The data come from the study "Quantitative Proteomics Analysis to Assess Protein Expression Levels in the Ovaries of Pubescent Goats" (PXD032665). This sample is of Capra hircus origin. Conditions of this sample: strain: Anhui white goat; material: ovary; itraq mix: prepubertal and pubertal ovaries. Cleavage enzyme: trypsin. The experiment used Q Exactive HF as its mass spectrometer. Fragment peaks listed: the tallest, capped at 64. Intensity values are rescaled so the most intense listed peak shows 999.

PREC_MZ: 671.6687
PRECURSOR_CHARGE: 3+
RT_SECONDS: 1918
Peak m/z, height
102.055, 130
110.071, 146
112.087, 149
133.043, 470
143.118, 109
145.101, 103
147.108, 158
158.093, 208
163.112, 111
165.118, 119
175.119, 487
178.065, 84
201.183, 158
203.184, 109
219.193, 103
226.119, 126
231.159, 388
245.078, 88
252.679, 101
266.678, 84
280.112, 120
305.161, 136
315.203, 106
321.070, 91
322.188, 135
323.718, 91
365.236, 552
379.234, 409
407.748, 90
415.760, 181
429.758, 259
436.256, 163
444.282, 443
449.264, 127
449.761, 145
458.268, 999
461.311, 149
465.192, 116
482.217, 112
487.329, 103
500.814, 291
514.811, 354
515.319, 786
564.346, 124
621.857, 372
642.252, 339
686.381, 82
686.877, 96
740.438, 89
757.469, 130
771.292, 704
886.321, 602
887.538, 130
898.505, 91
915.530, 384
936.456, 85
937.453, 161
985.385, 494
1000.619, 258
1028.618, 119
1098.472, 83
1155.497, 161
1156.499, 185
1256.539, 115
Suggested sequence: (+304.21)-RAPQTGIVDEC(+57.02)C(+57.02)FR
Posterior probability: 99%
Formula: C77[13C]7H137N26[15N]O26S2; Precursor error: -1.6 ppm; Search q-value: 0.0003
Labelled peaks:
175.119: y1
322.188: y2
482.217: y3
642.252: y4
771.292: y5
886.321: y6
985.385: y7
1098.472: y8
1155.497: y9
1256.539: y10
461.311: b1
231.159: b1 2+
266.678: b2 2+
315.203: b3 2+
757.469: b4
379.234: b4 2+
429.758: b5 2+
915.530: b6
458.268: b6 2+
1028.618: b7
514.811: b7 2+
564.346: b8 2+
621.857: b9 2+
686.381: b10 2+
158.093: y1-NH3
305.161: y2-NH3
465.192: y3-NH3
515.319: b2-NH3
740.438: b4-NH3
898.505: b6-NH3
449.264: b6-H2O 2+
449.761: b6-NH3 2+
887.538: a6
1000.619: a7
226.119: internal-PQ
245.078: internal-DE
321.070: internal-C(+57.02)C(+57.02)
102.055: imm E
112.087: imm R-NH3
133.043: imm C(cam)
686.877: b10 2+ isotope
1156.499: y9 isotope